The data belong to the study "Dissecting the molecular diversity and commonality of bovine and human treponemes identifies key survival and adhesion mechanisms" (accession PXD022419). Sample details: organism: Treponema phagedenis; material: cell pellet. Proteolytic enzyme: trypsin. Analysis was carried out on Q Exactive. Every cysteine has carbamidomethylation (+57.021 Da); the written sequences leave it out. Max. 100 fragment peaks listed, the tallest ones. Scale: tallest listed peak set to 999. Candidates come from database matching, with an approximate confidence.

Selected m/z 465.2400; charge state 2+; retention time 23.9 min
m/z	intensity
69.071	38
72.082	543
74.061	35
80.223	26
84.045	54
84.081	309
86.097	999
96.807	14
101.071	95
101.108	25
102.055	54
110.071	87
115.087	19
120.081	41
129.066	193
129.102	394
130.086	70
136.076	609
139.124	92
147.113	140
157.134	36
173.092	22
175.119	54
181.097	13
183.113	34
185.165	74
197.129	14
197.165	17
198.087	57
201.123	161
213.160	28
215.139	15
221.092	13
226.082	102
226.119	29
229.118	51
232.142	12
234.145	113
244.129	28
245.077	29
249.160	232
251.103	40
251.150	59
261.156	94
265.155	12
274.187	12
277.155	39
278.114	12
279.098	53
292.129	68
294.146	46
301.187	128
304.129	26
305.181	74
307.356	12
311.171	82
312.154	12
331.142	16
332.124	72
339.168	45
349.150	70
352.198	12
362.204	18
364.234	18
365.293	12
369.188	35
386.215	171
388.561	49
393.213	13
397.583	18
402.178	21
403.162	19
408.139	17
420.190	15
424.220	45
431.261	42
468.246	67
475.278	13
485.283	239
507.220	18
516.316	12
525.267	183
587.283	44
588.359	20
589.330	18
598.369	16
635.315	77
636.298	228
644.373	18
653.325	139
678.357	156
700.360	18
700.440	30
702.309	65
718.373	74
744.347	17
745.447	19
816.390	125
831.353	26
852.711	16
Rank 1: IYQGYASK
Chance of being right: 99%
Could also be: n/a
Modified residues: none | Precursor mass error: +0.0 ppm | Matched intensity: 51% | Bond coverage: 7 of 7 | Order taken from the database: none
Ions assigned: y1 (147.11); y2 (234.15); y3 (305.18); y4 (468.25); y5 (525.27); y6 (653.33); y7 (816.39); b2 (277.16); y1-H2O (129.10); y1-NH3 (130.09); y6-H2O (635.32); y6-NH3 (636.30); a2 (249.16); internal GYA (292.13); internal YQG (349.15); internal QGYA (420.19); Q-NH3 immonium (84.05); K-NH3 immonium (84.08); L/I immonium (86.10); Q immonium (101.07); K immonium (101.11); Y immonium (136.08)
Probably mixed in: VEDYYNK (2+, m/z 465.71): b2 (229.12); y2 (261.16); y3 (424.22); y4 (587.28); y5 (702.31); y6 (831.35)